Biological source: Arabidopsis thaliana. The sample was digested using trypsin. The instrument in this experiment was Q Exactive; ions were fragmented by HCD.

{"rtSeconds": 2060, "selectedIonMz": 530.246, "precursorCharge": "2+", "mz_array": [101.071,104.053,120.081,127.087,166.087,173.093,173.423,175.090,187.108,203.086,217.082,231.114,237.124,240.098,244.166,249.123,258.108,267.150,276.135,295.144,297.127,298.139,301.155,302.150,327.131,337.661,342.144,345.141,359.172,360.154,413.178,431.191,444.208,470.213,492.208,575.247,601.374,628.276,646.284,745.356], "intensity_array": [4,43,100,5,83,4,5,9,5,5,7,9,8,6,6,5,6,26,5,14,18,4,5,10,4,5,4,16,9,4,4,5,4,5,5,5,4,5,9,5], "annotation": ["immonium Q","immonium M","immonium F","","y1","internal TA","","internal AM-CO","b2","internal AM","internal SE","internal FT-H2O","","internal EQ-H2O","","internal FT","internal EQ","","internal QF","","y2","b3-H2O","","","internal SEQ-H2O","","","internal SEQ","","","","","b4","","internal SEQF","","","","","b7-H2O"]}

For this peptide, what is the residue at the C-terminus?
Phenylalanine [F].

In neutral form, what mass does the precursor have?
It is 1058.477 Da, since (m/z − 1.00728) × 2 gives that value.

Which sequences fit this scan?
VSEQFTAMF
Confidence: 98%
Lower-ranked matches: -

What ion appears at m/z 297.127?
m/z 297.127 represents y2, namely the last 2 residues (MF), charge 1+.

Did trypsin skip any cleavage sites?
Zero.

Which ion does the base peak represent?
The peak at m/z 120.081 is immonium F: the immonium ion of phenylalanine.